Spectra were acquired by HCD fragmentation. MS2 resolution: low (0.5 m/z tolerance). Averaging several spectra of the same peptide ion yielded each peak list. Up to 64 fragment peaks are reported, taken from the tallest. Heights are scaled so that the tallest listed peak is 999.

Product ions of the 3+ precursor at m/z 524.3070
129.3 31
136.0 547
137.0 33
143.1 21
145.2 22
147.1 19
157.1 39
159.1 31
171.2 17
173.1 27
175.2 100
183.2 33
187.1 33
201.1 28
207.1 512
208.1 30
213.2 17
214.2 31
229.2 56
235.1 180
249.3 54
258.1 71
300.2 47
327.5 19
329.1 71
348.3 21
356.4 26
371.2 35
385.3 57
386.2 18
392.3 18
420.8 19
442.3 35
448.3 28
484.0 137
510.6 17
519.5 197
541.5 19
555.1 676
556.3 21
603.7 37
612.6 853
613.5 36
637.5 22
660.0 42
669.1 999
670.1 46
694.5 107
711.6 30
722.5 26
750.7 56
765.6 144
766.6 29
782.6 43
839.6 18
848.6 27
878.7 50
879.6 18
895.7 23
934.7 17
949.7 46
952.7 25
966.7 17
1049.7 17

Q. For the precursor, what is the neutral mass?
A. 1569.899 Da, the result of (m/z minus 1.00728) times 3.

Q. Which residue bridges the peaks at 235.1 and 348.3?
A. The observed gap, 113.2, agrees with the residue mass of leucine or isoleucine (L/I), 113.1.

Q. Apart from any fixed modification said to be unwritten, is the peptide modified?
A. No, there is none to report.

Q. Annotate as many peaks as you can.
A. 175.2: y1 +R; 385.3: y3 +PL; 711.6: y6 +GLR; 356.4: y6^2; 782.6: y7 +A; 895.7: y8 +I; 448.3: y8^2; 966.7: y9 +A; 484.0: y9^2; 519.5: y10^2 +A; 555.1: y11^2 +A; 612.6: y12^2 +D; 669.1: y13^2 +L; 750.7: y14^2 +Y; 235.1: b2 +AY; 348.3: b3 +L; 157.1: y1-H2O; 637.5: y5-NH3; 694.5: y6-NH3; 765.6: y7-NH3; 207.1: a2; 136.0: imm. Y; 386.2: y3 13C; 766.6: y7-NH3 13C

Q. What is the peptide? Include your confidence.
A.
1. AYLDAAAIAGLRPLR | 99%